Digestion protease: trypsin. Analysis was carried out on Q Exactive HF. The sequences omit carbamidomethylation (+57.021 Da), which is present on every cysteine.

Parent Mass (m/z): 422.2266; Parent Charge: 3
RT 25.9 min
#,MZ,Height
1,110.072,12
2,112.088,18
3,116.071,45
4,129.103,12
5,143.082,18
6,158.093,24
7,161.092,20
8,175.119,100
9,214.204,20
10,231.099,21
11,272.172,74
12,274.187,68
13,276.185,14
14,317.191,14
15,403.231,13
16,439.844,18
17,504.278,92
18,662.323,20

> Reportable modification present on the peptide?
None.

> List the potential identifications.
RFKDDVTEVR
Reliability: almost certain, 99%
Not ruled out: nothing close

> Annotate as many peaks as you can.
* 112.088 = Imm-R-NH3
* 158.093 = y1-NH3
* 175.119 = y1
* 231.099 = int. TE
* 274.187 = y2
* 276.185 = a2
* 403.231 = y3
* 504.278 = y4
* 662.323 = b5